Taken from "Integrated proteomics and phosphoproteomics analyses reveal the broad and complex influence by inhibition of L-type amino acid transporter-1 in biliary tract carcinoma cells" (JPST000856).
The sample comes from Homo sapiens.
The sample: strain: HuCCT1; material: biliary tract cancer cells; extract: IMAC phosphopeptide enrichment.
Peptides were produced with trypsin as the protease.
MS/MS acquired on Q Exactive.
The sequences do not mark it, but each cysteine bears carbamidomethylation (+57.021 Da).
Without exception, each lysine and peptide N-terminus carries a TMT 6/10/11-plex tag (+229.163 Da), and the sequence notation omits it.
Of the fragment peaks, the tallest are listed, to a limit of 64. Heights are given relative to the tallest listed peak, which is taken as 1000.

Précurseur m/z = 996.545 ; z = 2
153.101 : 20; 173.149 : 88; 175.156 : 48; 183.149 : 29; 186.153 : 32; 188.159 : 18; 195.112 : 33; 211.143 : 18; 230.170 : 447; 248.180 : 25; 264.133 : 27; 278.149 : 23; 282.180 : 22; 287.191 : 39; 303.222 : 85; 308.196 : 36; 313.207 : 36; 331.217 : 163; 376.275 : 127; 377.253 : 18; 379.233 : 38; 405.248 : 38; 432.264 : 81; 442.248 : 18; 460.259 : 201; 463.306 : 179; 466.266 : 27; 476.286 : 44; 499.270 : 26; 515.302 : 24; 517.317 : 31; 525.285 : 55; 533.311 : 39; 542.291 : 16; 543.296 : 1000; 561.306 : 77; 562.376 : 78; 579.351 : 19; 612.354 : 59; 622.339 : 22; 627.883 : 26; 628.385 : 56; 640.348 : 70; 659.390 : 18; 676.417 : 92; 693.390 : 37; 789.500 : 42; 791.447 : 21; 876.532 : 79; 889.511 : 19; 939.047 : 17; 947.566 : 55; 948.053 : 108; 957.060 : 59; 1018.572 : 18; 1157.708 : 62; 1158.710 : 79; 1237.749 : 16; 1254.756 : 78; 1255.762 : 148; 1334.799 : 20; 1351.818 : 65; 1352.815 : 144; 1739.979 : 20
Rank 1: TET[+79.9663]PPPLASLNVSK [confident]
Mods: phosphorylation on T3 | Share of listed intensity explained: 71% | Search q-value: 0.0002 | Protein: Protein LSM12 (LSM12, Q3MHD2) | Location: 73-86 | Protein's organism: Homo sapiens | Neutral mass: 1991.075 Da | Residues the ladder does not order: P6-L7
Assignments:
  183.149 int(PL-CO)
  195.112 int(PP)
  211.143 int(PL)
  230.170 intact tag
  282.180 int(PLA)
  303.222 a1+
  308.196 int(PPL)
  331.217 b1+
  376.275 y1+
  379.233 int(PPLA)
  405.248 int(PPPL)
  432.264 a2+
  442.248 b2-H2O+
  460.259 b2+
  463.306 y2+
  466.266 int(PPLAS)
  476.286 int(PPPLA)
  543.296 b3-H3PO4+
  562.376 y3+
  579.351 y9++
  627.883 y10++
  640.348 b4-H3PO4+
  659.390 y4-NH3+
  676.417 y4+
  789.500 y5+
  876.532 y6+
  947.566 y7+
  1018.572 b8-H3PO4+
  1157.708 y9+
  1158.710 y9+ isotope
  1254.756 y10+
  1351.818 y11+